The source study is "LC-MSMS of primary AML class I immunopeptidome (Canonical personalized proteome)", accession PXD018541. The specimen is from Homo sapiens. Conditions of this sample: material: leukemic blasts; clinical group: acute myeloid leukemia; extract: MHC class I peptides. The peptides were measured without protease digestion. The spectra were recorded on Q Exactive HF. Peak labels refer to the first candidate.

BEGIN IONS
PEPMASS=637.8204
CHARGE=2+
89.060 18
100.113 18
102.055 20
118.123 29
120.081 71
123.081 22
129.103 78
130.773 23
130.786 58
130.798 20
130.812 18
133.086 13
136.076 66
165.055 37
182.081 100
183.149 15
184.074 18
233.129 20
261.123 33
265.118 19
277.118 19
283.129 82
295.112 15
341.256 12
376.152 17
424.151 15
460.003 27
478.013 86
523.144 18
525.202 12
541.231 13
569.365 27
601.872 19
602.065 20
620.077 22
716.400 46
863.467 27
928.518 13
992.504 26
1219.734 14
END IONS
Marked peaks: 102.055 imm(E) | 120.081 imm(F) | 136.076 imm(Y) | 182.081 y1+ | 265.118 y2-H2O+ | 283.129 y2+ | 341.256 b3+ | 376.152 internal EVM(+15.99) | 424.151 internal M(+15.99)FE | 525.202 internal M(+15.99)FET | 541.231 y4-H2O+ | 569.365 b5+ | 716.400 b6+ | 863.467 b7+ | 928.518 b8-CH4SO+ | 992.504 b8+
Assignment: KIVEVM(+15.99)FETY
How sure: 99%
Mods: oxidation on M6; Calculated mass: 1273.6264 Da; Precursor mass error: -0.1 ppm; Bond coverage: 6 of 9; Source protein: Actin-related protein 2 (ACTR2, P61160); Position in protein: 122-131; Precursor neutral mass: 1273.626 Da; Residues whose order the peaks leave open: K1-V3, E4-V5